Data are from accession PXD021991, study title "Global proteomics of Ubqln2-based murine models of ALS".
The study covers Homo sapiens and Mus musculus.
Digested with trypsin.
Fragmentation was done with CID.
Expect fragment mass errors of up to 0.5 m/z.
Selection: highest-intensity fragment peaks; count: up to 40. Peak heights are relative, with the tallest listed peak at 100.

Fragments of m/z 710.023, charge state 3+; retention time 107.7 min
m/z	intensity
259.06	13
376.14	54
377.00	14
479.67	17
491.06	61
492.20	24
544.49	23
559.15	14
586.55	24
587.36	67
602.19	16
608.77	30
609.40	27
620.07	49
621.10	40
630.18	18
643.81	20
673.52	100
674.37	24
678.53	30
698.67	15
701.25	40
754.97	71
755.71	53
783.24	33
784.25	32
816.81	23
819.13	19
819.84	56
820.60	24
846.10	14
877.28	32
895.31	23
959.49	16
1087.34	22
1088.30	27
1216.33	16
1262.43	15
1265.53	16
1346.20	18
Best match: (+229.16)-QMEVQLEEEYEDK(+229.16)
Est. probability: 99%
Alternative assignments: -
Modifications: a TMT 6/10/11-plex tag on the N-terminus and a TMT 6/10/11-plex tag on K13 | Formula: C86[13C]8H148N18[15N]2O33S | Explained intensity: 51% | Neutral mass: 2127.047 Da | Order not fixed by the main ion series: Q1-E3, V4-L6
Annotation: 376.14 -> y1, 377.00 -> y1 M+1, 479.67 -> b6 2+, 491.06 -> y2, 492.20 -> y2 M+1, 544.49 -> b7 2+, 602.19 -> y3-H2O, 608.77 -> b8 2+, 620.07 -> y3, 673.52 -> b9 2+, 754.97 -> b10 2+, 755.71 -> y10 2+, 783.24 -> y4, 819.13 -> b11 2+, 895.31 -> y5-NH3, 1087.34 -> b7, 1216.33 -> b8